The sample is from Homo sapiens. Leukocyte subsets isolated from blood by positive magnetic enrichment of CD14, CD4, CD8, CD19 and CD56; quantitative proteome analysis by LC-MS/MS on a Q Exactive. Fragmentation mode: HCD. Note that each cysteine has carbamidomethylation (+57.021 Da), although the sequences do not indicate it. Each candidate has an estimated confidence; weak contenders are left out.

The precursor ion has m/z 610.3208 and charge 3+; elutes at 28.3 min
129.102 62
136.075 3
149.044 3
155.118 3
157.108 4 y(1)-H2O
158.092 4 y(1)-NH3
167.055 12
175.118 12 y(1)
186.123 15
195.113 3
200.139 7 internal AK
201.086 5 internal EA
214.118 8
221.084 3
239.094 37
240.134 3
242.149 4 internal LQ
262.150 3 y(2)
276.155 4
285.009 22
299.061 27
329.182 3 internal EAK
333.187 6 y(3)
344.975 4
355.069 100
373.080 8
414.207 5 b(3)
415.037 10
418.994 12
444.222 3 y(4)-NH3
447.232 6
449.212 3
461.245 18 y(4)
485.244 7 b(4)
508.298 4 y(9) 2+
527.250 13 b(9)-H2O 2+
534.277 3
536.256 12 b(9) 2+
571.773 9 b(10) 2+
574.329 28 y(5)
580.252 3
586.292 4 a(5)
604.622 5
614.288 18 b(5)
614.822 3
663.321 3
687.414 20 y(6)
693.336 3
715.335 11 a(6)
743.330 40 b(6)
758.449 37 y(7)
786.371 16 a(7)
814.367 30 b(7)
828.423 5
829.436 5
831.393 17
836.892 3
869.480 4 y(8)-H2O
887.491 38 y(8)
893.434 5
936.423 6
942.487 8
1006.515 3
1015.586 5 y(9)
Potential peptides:
* RQEAEEAKEALLQASR - very high
PTMs: none
Explained intensity: 47%
Source protein: Moesin (MSN, P26038)
Residues: 393-408
Protein's organism: Homo sapiens
Precursor neutral mass: 1827.941 Da